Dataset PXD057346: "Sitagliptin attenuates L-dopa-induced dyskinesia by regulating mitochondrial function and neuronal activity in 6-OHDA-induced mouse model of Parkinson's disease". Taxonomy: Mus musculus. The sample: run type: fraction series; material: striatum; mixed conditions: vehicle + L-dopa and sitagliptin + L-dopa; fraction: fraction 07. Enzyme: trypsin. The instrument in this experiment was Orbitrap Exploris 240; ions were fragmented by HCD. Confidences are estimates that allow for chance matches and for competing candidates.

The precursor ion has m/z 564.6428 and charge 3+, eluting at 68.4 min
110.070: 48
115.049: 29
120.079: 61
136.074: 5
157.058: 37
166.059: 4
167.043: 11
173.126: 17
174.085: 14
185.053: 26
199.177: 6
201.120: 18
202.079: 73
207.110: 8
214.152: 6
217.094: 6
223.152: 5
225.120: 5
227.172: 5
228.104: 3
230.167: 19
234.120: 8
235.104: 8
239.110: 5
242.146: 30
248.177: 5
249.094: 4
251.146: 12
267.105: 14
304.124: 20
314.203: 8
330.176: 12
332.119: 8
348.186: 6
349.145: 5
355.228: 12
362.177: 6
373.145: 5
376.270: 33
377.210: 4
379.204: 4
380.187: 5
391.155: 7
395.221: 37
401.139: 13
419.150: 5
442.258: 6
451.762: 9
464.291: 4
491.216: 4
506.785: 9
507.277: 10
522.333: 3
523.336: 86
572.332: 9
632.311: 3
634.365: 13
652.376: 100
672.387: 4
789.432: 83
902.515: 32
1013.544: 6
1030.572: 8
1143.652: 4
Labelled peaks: 376.270 [y1], 523.336 [y2], 652.376 [y3], 789.432 [y4], 395.221 [y4(2+)], 902.515 [y5], 451.762 [y5(2+)], 1030.572 [y6], 1143.652 [y7], 572.332 [y7(2+)], 672.387 [y9(2+)], 202.079 [b2], 349.145 [b3], 634.365 [y3-H2O], 1013.544 [y6-NH3], 506.785 [y6-H2O(2+)], 507.277 [y6-NH3(2+)], 185.053 [b2-NH3], 332.119 [b3-NH3], 419.150 [b4-NH3], 174.085 [a2], 173.126 [int(SI-CO)], 199.177 [int(IL-CO)], 201.120 [int(SI)], 207.110 [int(FS-CO)], 214.152 [int(LQ-CO)], 217.094 [int(FS-H2O)], 223.152 [int(LH-CO)], 227.172 [int(IL)], 235.104 [int(FS)], 239.110 [int(HE-CO)], 242.146 [int(LQ)], 249.094 [int(HE-H2O)], 251.146 [int(LH)], 267.105 [int(HE)], 314.203 [int(SIL)], 330.176 [int(FSI-H2O)], 348.186 [int(FSI)], 355.228 [int(ILQ)], 362.177 [int(LHE-H2O)], 379.204 [int(QLH)], 380.187 [int(LHE)], 442.258 [int(SILQ)], 110.070 [immonium H], 120.079 [immonium F], 230.167 [cleaved tag]
Assignment: SNFSILQLHEFK(tmt)
Estimated confidence: very high, 99%
Modified residues: a TMT 6/10/11-plex tag on K12; Chemical formula: C76[13C]4H123N18[15N]O21; Calculated mass: 1690.9245 Da; Precursor mass error: -10.6 ppm; Intensity explained: 84%; Bond coverage: 9 of 11; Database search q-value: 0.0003